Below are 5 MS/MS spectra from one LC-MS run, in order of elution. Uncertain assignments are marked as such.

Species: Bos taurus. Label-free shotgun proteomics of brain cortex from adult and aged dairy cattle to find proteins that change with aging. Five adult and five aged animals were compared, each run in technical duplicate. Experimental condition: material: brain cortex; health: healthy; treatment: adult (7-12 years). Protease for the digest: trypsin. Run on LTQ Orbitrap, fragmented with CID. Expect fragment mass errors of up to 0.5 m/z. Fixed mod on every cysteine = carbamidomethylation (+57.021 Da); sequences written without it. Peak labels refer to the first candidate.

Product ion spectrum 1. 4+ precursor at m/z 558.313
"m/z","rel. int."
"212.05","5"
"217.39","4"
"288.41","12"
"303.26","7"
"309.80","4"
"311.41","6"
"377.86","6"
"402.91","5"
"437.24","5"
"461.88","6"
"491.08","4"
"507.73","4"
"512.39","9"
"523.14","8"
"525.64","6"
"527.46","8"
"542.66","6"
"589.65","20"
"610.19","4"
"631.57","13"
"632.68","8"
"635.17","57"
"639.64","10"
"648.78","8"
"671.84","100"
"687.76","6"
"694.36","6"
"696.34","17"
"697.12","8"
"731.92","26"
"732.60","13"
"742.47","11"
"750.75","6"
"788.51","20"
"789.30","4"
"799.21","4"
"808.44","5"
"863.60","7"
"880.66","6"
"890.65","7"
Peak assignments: none
Candidate: no peptide assigned
Measured neutral mass: 2229.223 Da

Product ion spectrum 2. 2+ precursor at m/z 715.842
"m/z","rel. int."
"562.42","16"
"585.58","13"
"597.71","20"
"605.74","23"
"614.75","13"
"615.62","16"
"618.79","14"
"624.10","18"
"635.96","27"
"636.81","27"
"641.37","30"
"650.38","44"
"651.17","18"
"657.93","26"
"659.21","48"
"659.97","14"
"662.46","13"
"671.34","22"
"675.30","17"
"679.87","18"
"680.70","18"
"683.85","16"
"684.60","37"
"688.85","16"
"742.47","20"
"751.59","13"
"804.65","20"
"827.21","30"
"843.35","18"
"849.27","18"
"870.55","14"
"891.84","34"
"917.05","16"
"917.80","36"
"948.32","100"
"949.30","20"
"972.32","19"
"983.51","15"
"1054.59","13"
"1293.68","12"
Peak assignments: none
Candidate: no reliable match
Measured neutral mass: 1429.669 Da

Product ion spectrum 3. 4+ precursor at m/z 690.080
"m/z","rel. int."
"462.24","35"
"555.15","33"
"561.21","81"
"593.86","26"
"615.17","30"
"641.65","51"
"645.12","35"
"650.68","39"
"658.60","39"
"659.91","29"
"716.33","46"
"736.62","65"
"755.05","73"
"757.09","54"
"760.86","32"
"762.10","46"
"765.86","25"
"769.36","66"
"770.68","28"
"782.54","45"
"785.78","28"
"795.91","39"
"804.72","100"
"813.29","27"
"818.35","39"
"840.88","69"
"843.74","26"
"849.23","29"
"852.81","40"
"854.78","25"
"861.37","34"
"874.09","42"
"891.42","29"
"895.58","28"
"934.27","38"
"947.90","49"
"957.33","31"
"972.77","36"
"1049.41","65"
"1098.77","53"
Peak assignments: none
Candidate: unassigned
Measured neutral mass: 2756.291 Da

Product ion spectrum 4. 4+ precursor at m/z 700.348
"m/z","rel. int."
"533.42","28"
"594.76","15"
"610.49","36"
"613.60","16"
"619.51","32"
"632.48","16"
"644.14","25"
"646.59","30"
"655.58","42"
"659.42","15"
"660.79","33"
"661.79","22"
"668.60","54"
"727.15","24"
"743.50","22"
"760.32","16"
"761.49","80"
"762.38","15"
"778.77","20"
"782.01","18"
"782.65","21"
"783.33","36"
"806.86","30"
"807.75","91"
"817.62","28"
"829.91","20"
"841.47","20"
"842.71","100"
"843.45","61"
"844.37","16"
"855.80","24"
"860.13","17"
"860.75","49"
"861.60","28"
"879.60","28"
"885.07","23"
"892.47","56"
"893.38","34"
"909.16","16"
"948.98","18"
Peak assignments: none
Candidate: no reliable match
Measured neutral mass: 2797.363 Da

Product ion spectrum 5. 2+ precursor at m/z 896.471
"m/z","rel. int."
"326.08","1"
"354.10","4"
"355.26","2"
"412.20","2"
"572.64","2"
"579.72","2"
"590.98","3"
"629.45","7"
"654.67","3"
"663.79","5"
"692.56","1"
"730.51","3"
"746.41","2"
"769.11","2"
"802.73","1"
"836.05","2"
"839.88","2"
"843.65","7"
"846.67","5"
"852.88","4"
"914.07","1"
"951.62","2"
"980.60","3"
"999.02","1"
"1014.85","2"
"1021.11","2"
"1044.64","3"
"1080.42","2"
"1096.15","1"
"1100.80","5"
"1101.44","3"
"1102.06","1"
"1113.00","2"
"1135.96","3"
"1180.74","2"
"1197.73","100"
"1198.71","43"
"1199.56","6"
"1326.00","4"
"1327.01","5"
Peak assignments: none
Candidate: unassigned
Measured neutral mass: 1790.927 Da